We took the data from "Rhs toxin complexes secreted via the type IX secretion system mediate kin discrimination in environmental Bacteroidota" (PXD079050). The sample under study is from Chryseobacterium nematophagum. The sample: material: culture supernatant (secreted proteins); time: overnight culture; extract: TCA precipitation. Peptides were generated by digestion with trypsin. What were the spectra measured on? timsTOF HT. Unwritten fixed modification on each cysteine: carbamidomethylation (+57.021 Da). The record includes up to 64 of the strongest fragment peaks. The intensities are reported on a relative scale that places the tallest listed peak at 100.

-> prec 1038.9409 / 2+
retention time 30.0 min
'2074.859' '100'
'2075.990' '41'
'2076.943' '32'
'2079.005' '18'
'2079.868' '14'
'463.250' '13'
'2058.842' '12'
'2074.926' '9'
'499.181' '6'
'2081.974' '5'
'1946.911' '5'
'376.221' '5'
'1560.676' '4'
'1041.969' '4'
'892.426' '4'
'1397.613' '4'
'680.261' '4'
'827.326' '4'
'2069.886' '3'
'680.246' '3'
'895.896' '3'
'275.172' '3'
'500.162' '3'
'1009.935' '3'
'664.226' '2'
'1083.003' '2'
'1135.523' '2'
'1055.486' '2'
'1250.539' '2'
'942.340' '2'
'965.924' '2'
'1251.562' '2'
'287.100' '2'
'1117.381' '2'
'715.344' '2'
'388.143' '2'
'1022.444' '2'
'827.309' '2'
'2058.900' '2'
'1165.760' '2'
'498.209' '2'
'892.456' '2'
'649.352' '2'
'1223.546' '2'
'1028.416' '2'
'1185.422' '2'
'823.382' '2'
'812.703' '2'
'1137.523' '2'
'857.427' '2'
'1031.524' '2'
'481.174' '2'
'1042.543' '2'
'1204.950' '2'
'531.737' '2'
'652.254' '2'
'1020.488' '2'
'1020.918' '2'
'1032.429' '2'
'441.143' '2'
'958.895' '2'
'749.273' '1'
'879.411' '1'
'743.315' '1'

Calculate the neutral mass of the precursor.
2075.867 Da; that is (m/z − 1.00728) times 2.

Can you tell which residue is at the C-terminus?
Lysine, i.e. K.

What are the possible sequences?
DGNTEYFDNEDQSVSTGAK (prob. 0.99)

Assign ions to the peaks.
275.172 y3, 376.221 y4, 463.250 y5, 649.352 y7, 892.426 y9, 1135.523 y11, 1250.539 y12, 1397.613 y13, 1560.676 y14, 895.896 y16++, 287.100 b3, 388.143 b4, 680.246 b6, 827.326 b7, 942.340 b8, 1185.422 b10, 499.181 b5-H2O, 500.162 b5-NH3, 652.254 a6